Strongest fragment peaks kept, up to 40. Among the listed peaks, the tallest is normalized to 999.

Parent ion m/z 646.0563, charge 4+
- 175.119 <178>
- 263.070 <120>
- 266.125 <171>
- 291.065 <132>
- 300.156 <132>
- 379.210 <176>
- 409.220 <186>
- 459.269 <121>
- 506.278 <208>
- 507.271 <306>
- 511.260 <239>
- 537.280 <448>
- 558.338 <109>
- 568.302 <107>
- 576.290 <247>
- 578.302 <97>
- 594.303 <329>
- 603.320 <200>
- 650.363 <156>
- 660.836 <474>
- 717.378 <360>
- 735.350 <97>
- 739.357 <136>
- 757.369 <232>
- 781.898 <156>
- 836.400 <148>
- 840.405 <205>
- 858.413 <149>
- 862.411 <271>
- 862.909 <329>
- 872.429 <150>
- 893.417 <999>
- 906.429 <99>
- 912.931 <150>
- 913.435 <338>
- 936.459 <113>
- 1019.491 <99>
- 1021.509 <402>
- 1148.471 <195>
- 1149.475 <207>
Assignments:
ion	m/z
y1 +R	175.119
y4 +SLM	506.278
y6 +ND	735.350
y7 +T	836.400
y8 +G	893.417
y9 +K	1021.509
y9 2+	511.260
y11 2+ +AL	603.320
y12 2+ +D	660.836
y13 2+ +I	717.378
y14 2+ +E	781.898
y15 2+ +C(+58.01)	862.411
y16 2+ +T	912.931
b2 +HQ	266.125
b3 +I	379.210
b4 +Q	507.271
b5 +S	594.303
b6 +Y	757.369
b7 +T	858.413
b9 +C(+58.01)E	1148.471
b5-H2O	576.290
b6-H2O	739.357
b7-H2O	840.405
internal TC(+58.01)	263.070
internal C(+58.01)E	291.065
internal IDA	300.156
y15 2+ iso1	862.909
b9 iso1	1149.475
Match: HQIQSYTC(+58.01)EIDALKGTNDSLMR (0.99)
Modified residues: carboxymethylation on C8; Molecular formula: C107H173N31O39S2; Theoretical neutral mass: 2580.1948 Da; Mass error: +0.5 ppm; Cleavages seen: 16 of 21; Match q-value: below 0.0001; Neutral mass: 2580.196 Da; Order not shown by the fragments: H1-Q2, A12-L13, N17-D18, S19-M21

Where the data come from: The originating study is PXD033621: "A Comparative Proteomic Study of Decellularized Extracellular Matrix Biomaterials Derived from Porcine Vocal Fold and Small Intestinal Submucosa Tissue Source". Sample organism: Sus scrofa. The proteins underwent trypsin digestion. Spectrometer: Orbitrap Fusion.